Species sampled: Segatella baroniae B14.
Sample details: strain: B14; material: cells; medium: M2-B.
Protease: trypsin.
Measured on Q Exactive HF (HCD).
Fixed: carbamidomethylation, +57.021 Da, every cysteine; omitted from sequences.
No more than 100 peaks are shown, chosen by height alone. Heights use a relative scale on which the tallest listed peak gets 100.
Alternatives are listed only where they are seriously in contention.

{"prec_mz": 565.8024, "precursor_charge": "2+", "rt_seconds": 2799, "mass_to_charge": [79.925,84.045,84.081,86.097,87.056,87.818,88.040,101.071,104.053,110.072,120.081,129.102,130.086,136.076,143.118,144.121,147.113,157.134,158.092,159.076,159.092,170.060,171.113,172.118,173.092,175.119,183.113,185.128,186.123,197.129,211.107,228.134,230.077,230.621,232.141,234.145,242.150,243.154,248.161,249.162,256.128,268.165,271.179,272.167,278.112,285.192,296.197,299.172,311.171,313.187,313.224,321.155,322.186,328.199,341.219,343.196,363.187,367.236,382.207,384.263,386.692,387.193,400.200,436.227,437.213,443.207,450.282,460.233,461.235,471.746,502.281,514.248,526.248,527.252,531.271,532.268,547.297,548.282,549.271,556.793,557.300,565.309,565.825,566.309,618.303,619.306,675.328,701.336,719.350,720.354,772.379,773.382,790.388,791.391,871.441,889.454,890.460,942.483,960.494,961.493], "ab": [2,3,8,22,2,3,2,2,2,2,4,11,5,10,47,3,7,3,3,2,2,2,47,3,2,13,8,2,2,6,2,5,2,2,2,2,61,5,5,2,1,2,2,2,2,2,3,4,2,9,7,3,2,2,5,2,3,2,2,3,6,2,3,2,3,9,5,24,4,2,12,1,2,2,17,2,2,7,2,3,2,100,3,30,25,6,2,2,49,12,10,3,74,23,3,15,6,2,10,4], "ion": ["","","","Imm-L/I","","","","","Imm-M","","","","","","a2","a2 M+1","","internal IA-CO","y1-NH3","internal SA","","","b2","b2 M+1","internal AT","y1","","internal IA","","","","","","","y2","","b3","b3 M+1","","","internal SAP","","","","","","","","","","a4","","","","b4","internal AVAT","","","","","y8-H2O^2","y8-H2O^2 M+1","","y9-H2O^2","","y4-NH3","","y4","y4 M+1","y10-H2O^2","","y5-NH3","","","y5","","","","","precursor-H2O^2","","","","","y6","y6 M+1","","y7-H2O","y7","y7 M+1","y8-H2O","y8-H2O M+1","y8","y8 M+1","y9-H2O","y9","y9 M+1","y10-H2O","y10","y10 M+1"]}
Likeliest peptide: GIAVATSAPMGR
How sure: 99%
Precursor error: -1.0 ppm; Cleavages seen: 9 of 11; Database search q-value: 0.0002; Protein: Beta-galactosidase (PBR_1223, D8DV23); Position in protein: 360-371; Precursor neutral mass: 1129.590 Da; Order not shown by the fragments: G1-I2, P9-M10